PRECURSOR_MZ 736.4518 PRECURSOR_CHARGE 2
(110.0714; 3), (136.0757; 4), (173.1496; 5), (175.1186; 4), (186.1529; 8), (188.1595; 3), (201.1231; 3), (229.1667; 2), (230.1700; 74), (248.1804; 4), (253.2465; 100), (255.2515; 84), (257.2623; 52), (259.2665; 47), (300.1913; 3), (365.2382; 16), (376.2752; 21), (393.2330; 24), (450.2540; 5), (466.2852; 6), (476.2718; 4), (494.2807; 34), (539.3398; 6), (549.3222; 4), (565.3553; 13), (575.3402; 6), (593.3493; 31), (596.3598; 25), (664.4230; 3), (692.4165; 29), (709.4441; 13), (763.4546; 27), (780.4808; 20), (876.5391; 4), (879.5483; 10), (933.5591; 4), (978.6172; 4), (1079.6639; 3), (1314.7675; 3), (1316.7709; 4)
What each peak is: 376.28 (y1) | 539.34 (y2) | 596.36 (y3) | 709.44 (y4) | 780.48 (y5) | 879.55 (y6) | 978.62 (y7) | 1079.66 (y8) | 393.23 (b1) | 494.28 (b2) | 593.35 (b3) | 692.42 (b4) | 763.45 (b5) | 876.54 (b6) | 933.56 (b7) | 476.27 (b2-H2O) | 575.34 (b3-H2O) | 365.24 (a1) | 466.29 (a2) | 565.36 (a3) | 664.42 (a4) | 201.12 (int. TV) | 300.19 (int. TVV) | 136.08 (imm. Y) | 230.17 (whole tag)
Proposed sequence: [TMT6plex]-YTVVALGYK[TMT6plex] (0.99)
Calculated monoisotopic mass: 1470.8852 Da; Mass error: +2.6 ppm; Cleavages seen: 8 of 8; Species: Pisum sativum; Measured neutral mass: 1470.889 Da

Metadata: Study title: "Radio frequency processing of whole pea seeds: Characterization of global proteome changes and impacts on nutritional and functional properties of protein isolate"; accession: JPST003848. The biological material was derived from Lathyrus oleraceus subsp. oleraceus. Sample details: material: seed protein isolate. The digestion used trypsin. Measured on Q Exactive.